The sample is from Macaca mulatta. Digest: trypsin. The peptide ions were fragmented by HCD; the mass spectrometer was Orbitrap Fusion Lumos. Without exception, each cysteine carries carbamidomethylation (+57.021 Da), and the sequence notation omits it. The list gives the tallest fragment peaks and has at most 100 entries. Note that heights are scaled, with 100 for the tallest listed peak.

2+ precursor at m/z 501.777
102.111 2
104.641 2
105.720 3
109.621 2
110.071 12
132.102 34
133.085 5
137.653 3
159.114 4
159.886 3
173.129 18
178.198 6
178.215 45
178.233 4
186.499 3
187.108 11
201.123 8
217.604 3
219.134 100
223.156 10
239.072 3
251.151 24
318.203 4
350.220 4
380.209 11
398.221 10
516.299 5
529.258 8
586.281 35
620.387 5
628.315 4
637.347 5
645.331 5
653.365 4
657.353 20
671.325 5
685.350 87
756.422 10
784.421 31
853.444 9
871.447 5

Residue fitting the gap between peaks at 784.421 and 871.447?
The residue matching the gap of 87.026 is serine (S), residue mass 87.032.

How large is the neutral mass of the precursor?
Mass (neutral) 1001.539 Da, computed as (m/z − 1.00728) × 2.

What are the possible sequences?
- HLFMGVVSL - 99%

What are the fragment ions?
110.07: immonium H
132.10: y1
159.11: int(VS-28)
187.11: int(VS)
201.12: y2-18
219.13: y2
223.16: a2
251.15: b2
318.20: y3
380.21: b3-18
398.22: b3
529.26: b4
586.28: b5
657.35: a6
685.35: b6
756.42: a7
784.42: b7
853.44: b8-18
871.45: b8

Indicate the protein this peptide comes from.
Alpha-2-HS-glycoprotein (EGK_11811, G7MJ30), residues 319 to 327 (shared; other genes: 1).

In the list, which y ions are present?
y1, y2 and y3.

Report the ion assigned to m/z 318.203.
m/z 318.203 is due to y3, that is, the last 3 residues (VSL), charge 1+.